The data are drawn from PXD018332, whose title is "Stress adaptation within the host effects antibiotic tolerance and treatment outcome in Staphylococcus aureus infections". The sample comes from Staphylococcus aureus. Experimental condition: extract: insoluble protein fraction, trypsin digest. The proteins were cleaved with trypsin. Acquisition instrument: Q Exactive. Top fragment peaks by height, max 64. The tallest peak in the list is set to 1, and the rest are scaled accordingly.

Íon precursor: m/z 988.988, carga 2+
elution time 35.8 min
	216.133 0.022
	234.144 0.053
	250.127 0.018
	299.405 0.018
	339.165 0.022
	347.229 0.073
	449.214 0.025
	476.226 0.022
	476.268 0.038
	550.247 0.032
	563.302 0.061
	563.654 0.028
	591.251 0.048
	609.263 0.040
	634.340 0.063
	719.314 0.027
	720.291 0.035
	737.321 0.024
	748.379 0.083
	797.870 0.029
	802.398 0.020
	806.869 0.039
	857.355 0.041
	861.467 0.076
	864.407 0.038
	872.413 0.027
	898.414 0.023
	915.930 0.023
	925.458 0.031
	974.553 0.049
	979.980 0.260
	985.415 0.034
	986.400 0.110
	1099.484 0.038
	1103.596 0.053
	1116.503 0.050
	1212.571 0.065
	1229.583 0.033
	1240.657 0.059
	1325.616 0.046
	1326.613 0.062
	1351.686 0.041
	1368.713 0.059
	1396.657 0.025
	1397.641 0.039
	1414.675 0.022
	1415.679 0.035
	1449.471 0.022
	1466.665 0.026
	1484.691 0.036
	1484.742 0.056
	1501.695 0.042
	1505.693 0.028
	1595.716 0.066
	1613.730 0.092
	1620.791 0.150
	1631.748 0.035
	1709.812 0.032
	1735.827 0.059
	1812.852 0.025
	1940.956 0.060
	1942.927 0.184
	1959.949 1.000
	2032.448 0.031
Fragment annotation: 234.14 = y2 +SK, 347.23 = y3 +L, 476.27 = y4 +E, 563.30 = y5 +S, 634.34 = y6 +A, 748.38 = y7 +N, 861.47 = y8 +L, 974.55 = y9 +L, 1103.60 = y10 +E, 1240.66 = y11 +H, 1368.71 = y12 +Q, 1620.79 = y14 +HD, 1735.83 = y15 +D, 609.26 = b5, 737.32 = b6 +Q, 1116.50 = b9 +HEL, 1229.58 = b10 +L, 1414.68 = b12 +NA, 1501.70 = b13 +S, 872.41 = b15^2 +EL, 915.93 = b16^2 +S, 216.13 = y2-H2O, 1351.69 = y12-NH3, 802.40 = y14-NH3^2, 339.17 = b3-H2O, 476.23 = b4-H2O, 591.25 = b5-H2O, 719.31 = b6-H2O, 720.29 = b6-NH3, 857.36 = b7-NH3, 985.42 = b8-H2O, 986.40 = b8-NH3, 1099.48 = b9-NH3, 550.25 = b9-NH3^2, 1212.57 = b10-NH3, 1325.62 = b11-H2O, 1326.61 = b11-NH3, 1396.66 = b12-H2O, 1397.64 = b12-NH3, 1484.69 = b13-NH3, 1613.73 = b14-NH3, 806.87 = b14-H2O^2, 1812.85 = b16-H2O, 979.98 = precursor-H2O^2, 1415.68 = b12 iso1
Match: QIDHDQHELLNASELSK
ID confidence: 0.99
Modified residues: none
Share of listed intensity explained: 57%
Bond coverage: 14 of 16
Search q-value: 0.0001
Measured neutral mass: 1975.961 Da